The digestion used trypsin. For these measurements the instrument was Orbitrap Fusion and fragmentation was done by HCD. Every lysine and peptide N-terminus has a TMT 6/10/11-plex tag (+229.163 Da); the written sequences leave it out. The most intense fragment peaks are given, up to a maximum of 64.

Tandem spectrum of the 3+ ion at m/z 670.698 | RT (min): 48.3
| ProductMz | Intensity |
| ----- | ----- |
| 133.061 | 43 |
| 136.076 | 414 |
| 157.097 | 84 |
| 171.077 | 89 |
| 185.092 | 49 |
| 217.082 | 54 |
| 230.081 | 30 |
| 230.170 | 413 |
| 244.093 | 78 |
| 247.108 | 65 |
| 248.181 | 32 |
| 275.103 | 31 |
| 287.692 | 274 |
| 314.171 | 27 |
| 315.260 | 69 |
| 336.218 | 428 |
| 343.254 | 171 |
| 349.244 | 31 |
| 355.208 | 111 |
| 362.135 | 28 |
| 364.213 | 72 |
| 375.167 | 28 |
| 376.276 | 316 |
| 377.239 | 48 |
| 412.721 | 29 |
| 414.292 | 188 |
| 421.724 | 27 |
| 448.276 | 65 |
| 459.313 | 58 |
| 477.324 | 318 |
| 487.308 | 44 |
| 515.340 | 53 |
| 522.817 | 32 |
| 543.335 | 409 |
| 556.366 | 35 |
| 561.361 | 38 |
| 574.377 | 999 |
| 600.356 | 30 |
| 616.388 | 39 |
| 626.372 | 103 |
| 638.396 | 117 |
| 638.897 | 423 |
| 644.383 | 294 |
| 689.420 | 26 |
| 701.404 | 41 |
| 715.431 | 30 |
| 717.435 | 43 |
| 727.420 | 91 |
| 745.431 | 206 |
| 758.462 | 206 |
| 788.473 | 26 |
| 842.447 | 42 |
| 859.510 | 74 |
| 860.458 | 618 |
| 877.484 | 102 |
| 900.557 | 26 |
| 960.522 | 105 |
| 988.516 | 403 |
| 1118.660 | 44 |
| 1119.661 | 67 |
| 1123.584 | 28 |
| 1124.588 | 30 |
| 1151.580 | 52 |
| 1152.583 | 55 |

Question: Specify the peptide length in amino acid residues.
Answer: Number of residues: 14.

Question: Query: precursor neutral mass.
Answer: That works out to 2009.072 Da: (m/z − 1.00728) × 3.

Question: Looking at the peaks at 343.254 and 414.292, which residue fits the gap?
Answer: Gap of 71.038 observed, consistent with residue mass 71.037 for alanine (A).

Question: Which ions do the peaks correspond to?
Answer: y1 +K at 376.276, y2 +T at 477.324, y3 +P at 574.377, y3++ at 287.692, y4++ +P at 336.218, y5 +S at 758.462, y6 +T at 859.510, b1 +L at 343.254, b2 +A at 414.292, b3 +E at 543.335, b4 +T at 644.383, b5 +T at 745.431, b6 +D at 860.458, b7 +Q at 988.516, b8 +Y at 1151.580, y2-H2O at 459.313, y3-H2O at 556.366, b4-H2O at 626.372, b5-H2O at 727.420, b6-H2O at 842.447, a1 at 315.260, a3 at 515.340, a4 at 616.388, a5 at 717.435, a7 at 960.522, a8 at 1123.584, int(SP-CO) at 157.097, int(SP) at 185.092, int(TD) at 217.082, int(DQ) at 244.093, immonium Y at 136.076, cleaved tag at 230.170, a8 isotope at 1124.588, b8 isotope at 1152.583

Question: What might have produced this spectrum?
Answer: {"LAETTDQYTSPPTK": "confident, 99%"}

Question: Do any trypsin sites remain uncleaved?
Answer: Zero.